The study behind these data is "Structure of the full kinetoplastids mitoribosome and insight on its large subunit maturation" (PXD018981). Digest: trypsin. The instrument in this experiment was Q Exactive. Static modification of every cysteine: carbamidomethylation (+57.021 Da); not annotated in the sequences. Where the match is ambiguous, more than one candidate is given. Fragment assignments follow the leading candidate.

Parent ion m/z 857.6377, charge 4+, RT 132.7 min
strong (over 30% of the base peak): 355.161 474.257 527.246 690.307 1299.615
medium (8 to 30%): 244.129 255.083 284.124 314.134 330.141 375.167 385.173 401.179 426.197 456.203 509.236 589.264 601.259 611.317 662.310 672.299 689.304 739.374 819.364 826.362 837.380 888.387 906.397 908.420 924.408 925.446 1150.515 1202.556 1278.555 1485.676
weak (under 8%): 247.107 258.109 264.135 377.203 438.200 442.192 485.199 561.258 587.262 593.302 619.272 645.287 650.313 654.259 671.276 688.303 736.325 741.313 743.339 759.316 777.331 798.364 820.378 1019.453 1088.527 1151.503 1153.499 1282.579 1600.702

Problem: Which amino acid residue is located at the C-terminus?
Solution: The residue is lysine (K).

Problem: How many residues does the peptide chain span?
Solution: It contains 29 residues.

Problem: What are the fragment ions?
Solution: 377.203 -> y3 +TEK, 474.257 -> y4 +P, 611.317 -> y5 +H, 739.374 -> y6 +Q, 925.446 -> y7 +W, 1088.527 -> y8 +Y, 1202.556 -> y9 +N, 1299.615 -> y10 +P, 650.313 -> y10++, 1485.676 -> y11 +W, 743.339 -> y11++, 314.134 -> b3 +TPD, 385.173 -> b4 +A, 456.203 -> b5 +A, 527.246 -> b6 +A, 690.307 -> b7 +Y, 837.380 -> b8 +F, 924.408 -> b9 +S, 1150.515 -> b11 +PE, 1278.555 -> b12 +Q, 593.302 -> y5-H2O, 908.420 -> y7-NH3, 1282.579 -> y10-NH3, 438.200 -> b5-H2O, 509.236 -> b6-H2O, 672.299 -> b7-H2O, 819.364 -> b8-H2O, 906.397 -> b9-H2O, 662.310 -> a7, 258.109 -> int EQ, 284.124 -> int PDA, 330.141 -> int TNN, 355.161 -> int PEQ, 375.167 -> int PNY, 401.179 -> int ATNN, 426.197 -> int PDAAA, 442.192 -> int SPEQ, 589.264 -> int PDAAAY, 619.272 -> int PEQYT, 689.304 -> int PNYWQ, 826.362 -> int PNYWQH

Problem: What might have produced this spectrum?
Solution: TPDAAAYFSPEQYTATNNWPNYWQHPTEK (prob. 99%)